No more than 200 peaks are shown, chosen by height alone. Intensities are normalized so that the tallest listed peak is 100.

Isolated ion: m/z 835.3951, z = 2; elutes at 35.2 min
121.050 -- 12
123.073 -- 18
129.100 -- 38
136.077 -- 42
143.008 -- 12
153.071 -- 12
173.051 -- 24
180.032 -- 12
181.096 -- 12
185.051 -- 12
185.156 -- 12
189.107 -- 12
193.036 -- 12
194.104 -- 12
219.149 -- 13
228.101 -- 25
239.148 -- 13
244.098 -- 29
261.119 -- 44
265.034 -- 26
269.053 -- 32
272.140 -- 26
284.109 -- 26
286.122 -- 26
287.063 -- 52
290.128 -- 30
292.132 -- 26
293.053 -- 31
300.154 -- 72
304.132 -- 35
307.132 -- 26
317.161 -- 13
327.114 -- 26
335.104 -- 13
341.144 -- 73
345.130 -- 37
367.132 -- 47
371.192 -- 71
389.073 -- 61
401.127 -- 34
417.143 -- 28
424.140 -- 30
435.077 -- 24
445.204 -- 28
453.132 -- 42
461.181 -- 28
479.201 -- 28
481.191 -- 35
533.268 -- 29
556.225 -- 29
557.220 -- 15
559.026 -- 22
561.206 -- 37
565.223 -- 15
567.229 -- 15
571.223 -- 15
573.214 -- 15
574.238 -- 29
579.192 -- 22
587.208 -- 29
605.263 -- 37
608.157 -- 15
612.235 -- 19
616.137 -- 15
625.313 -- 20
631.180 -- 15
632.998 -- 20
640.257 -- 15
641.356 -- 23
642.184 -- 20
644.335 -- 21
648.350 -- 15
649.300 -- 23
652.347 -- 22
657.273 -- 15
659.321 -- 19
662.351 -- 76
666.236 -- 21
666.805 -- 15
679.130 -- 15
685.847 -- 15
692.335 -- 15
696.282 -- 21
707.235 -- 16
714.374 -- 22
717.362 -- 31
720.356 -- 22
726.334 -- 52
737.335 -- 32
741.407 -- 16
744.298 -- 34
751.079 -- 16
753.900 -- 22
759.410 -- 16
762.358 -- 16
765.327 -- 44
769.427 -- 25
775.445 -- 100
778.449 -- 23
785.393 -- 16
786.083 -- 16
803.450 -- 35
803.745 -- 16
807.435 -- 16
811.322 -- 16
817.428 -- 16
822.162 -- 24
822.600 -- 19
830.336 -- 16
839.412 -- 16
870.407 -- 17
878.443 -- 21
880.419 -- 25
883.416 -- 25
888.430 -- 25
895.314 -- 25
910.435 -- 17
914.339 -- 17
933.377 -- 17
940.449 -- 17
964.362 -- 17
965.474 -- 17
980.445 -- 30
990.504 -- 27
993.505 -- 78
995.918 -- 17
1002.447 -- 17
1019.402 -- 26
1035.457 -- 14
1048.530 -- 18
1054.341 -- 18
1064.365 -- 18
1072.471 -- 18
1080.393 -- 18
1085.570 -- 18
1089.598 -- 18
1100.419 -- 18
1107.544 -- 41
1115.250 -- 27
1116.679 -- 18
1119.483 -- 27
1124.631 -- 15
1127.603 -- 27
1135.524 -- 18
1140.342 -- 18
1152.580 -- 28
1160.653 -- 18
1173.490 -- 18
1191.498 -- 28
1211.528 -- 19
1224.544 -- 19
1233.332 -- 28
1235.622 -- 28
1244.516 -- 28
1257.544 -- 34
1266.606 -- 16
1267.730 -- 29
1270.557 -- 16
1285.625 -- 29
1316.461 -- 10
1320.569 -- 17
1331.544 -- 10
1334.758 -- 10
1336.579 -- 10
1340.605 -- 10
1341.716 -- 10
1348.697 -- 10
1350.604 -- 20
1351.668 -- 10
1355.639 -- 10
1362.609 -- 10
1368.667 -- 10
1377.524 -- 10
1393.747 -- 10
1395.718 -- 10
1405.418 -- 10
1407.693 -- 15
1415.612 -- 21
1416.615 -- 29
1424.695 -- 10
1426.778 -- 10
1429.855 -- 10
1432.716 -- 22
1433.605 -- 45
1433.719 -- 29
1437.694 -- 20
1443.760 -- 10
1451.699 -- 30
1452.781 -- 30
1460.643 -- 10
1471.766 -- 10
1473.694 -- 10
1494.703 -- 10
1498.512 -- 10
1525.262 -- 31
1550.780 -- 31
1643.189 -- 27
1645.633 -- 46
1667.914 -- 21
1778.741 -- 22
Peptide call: ADLAKYICDNQDTIS
Estimated probability: 99%
Runners-up: none close
Modified residues: none; Precursor mass error: +5.5 ppm; Intensity explained: 17%; Bond coverage: 10 of 14; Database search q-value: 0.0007; Observed mass: 1668.776 Da; Residues whose order the peaks leave open: A1-L3, K5-Y6, I14-S15
Fragment matches:
136.077 → Imm-Y
300.154 → b3
371.192 → b4
644.335 → b6-H2O
659.321 → y6-H2O
662.351 → b6
666.805 → b12-H2O++
726.334 → b13++
775.445 → b7
878.443 → b8
895.314 → y8
965.474 → a9
993.505 → b9
1107.544 → b10
1235.622 → b11
1350.604 → b12
1433.605 → b13-H2O
1451.699 → b13

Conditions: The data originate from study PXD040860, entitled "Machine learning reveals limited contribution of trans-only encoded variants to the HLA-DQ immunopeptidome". Sample origin: Homo sapiens. Proteolytic digestion was not part of the sample preparation. What were the spectra measured on? TripleTOF 5600.